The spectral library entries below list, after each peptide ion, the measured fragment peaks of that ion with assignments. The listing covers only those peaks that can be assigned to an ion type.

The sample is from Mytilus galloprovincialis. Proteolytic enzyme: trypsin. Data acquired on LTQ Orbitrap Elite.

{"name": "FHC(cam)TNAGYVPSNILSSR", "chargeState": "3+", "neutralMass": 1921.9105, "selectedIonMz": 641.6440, "peakList": [[136.076, 100, "immonium Y"], [873.477, 79, "y8"], [285.134, 31, "b2"], [776.425, 28, "y7"], [299.134, 24, "int. PSN"], [110.071, 20, "immonium H"], [175.119, 18, "y1"], [788.312, 17, "b7"], [660.256, 14, "b5"], [462.265, 12, "y4"], [120.080, 9, "immonium F"], [412.218, 9, "int. PSNI"], [689.391, 7, "y6"], [349.183, 7, "y3"], [281.124, 7, "int. PSN-H2O"], [1135.615, 6, "y10"], [257.139, 6, "a2"]]}
Posterior probability: 0.99